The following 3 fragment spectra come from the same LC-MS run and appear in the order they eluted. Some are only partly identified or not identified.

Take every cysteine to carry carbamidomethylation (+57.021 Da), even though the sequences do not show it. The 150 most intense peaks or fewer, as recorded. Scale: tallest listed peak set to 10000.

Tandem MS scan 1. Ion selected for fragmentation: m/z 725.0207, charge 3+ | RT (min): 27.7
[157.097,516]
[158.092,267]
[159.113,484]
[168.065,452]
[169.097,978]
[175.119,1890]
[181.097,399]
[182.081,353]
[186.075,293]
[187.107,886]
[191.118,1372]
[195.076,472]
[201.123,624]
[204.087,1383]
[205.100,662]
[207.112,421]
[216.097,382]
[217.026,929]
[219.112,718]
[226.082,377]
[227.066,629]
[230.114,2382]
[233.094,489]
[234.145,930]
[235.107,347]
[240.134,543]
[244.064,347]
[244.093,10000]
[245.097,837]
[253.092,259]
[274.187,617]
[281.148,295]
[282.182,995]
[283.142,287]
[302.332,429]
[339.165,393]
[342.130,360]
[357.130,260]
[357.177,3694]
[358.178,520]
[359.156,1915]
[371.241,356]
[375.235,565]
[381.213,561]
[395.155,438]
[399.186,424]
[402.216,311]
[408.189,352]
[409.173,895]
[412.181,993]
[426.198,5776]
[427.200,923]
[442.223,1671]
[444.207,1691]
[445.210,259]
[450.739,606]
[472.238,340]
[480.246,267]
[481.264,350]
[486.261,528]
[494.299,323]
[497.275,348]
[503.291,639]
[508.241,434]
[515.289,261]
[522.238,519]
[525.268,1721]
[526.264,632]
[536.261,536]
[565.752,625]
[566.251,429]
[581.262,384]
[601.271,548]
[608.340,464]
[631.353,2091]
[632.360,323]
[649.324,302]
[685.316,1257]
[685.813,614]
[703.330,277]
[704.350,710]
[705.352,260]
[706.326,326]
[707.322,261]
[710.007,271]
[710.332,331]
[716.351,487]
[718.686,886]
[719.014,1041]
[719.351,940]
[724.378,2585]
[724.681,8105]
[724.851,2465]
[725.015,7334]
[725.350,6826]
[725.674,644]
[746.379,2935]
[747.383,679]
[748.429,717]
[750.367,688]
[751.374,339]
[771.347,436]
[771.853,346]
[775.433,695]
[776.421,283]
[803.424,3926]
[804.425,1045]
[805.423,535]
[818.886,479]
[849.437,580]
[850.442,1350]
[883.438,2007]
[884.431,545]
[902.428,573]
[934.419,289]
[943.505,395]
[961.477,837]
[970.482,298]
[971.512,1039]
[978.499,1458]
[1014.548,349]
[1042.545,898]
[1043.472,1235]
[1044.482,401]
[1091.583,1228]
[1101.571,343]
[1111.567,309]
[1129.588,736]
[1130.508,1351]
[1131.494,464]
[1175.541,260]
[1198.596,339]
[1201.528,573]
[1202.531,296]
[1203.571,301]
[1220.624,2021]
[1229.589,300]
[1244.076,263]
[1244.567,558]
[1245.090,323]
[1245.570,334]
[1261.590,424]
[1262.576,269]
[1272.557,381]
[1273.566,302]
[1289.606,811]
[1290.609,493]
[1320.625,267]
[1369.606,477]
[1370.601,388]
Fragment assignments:
* 175.119 = y1 +R
* 375.235 = y3 +SL
* 503.291 = y4 +Q
* 631.353 = y5 +Q
* 746.379 = y6 +D
* 883.438 = y7 +H
* 442.223 = y7 2+
* 1043.472 = y8 +C
* 522.238 = y8 2+
* 1130.508 = y9 +S
* 565.752 = y9 2+
* 1201.528 = y10 +A
* 601.271 = y10 2+
* 1272.557 = y11 +A
* 1369.606 = y12 +P
* 685.316 = y12 2+
* 818.886 = y15 2+ +PAV
* 970.482 = y17 2+ +FR
* 233.094 = b2 +TM
* 536.261 = b4 +FR
* 704.350 = b6 +PA
* 803.424 = b7 +V
* 402.216 = b7 2+
* 450.739 = b8 2+ +P
* 971.512 = b9 +A
* 486.261 = b9 2+
* 1042.545 = b10 +A
* 1129.588 = b11 +S
* 1289.606 = b12 +C
* 771.347 = b14 2+ +HD
* 158.092 = y1-NH3
* 961.477 = y17-H2O 2+
* 1111.567 = b11-H2O
* 934.419 = b17-NH3 2+
* 205.100 = a2
* 1014.548 = a10
* 718.686 = prec-H2O 3+
* 724.681 = prec 3+
* 230.114 = int. AAS
* 240.134 = int. PAA
* 566.251 = y9 2+ M+1
* 632.360 = y5 M+1
* 685.813 = y12 2+ M+1
* 705.352 = b6 M+1
* 719.014 = prec-H2O 3+ M+1
* 719.351 = prec-H2O 3+ M+2
* 725.015 = prec 3+ M+1
* 725.350 = prec 3+ M+2
* 747.383 = y6 M+1
* 771.853 = b14 2+ M+1
* 804.425 = b7 M+1
* 805.423 = b7 M+2
* 1044.482 = y8 M+1
* 1202.531 = y10 M+1
* 1273.566 = y11 M+1
* 1290.609 = b12 M+1
* 1370.601 = y12 M+1
Likeliest peptide: TMFRPAVPAASCHDQQSLR picked at isotope +1
Confidence: secure, 99%
Monoisotopic mass: 2171.0364 Da | Explained intensity: 47% | Order not shown by the fragments: T1-M2, F3-R4, P5-A6, S17-L18

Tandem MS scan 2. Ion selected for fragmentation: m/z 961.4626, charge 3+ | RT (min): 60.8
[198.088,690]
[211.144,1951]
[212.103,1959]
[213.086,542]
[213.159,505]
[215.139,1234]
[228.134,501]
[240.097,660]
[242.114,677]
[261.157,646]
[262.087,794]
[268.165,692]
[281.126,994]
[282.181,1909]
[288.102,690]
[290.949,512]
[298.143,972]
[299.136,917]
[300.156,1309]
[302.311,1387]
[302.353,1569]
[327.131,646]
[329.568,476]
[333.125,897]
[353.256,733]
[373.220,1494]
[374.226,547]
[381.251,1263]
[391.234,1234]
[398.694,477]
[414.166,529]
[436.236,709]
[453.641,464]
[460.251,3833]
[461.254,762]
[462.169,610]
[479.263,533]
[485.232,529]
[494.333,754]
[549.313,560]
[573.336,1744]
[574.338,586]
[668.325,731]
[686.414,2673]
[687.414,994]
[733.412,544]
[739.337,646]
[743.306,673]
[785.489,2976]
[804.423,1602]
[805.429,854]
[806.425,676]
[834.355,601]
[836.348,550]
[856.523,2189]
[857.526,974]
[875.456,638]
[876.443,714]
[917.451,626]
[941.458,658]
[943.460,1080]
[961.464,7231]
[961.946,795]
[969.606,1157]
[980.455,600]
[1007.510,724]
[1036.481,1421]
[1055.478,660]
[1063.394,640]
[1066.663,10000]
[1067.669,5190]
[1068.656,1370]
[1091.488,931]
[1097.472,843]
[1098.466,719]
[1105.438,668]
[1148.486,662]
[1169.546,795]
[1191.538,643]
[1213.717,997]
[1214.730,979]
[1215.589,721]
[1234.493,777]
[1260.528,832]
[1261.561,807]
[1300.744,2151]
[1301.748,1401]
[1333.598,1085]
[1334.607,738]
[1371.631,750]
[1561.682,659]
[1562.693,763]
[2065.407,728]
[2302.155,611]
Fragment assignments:
* 373.220 = y3 +PTR
* 460.251 = y4 +S
* 573.336 = y5 +L
* 686.414 = y6 +I
* 785.489 = y7 +V
* 856.523 = y8 +A
* 969.606 = y9 +L
* 1066.663 = y10 +P
* 1213.717 = y11 +F
* 1300.744 = y12 +S
* 300.156 = b3 +DAI
* 1105.438 = b10
* 1234.493 = b11 +E
* 282.181 = int. PLA
* 381.251 = int. PLAV
* 494.333 = int. PLAVI
* 374.226 = y3 M+1
* 461.254 = y4 M+1
* 574.338 = y5 M+1
* 687.414 = y6 M+1
* 857.526 = y8 M+1
* 1067.669 = y10 M+1
* 1214.730 = y11 M+1
* 1301.748 = y12 M+1
Likeliest peptide: DAISDDDKNMEQSMSFPLAVILSPTR picked at isotope +2
Confidence: probable, 90%
Next best: DAISDDDKNMEQ[+0.9840]SMSFPLAVILSPTR picked at isotope +1 - outside chance, 5%
Either deamidation, or the instrument picked a heavier isotope.
Monoisotopic mass: 2879.3681 Da | Explained intensity: 43% | Order not shown by the fragments: D1-I3, S4-M10, Q12-M14, P24-R26

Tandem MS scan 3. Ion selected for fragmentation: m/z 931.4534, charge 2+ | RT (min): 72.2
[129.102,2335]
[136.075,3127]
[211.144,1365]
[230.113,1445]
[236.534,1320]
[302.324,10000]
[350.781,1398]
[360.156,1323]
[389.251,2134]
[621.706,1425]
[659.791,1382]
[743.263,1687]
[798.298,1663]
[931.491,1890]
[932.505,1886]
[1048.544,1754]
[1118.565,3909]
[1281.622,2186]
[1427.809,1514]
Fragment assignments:
* 389.251 = y3 +TIR
* 1118.565 = y10
* 1281.622 = y11 +Y
* 360.156 = b3-H2O
* 136.075 = immonium Y
Likeliest peptide: ETFTTYADNQTTVTIR picked at isotope +1
Confidence: uncertain, 60%

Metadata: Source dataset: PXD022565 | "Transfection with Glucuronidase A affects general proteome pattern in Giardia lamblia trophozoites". The sample was prepared from Giardia duodenalis assemblage B. Trophozoite pellets lysed in 8 M urea, reduced, alkylated, acetone precipitated, trypsin digested; 500 ng injected in triplicate on EASY-nLC 1000 C18 60 min gradient, Q Exactive HF, top-15 data-dependent acquisition. Recorded for this sample: strain: WBC6; material: trophozoites; genotype: wild type (untransfected); medium: modified TYI-S-33. The protease used was trypsin. Spectra from Q Exactive HF, fragmentation method HCD.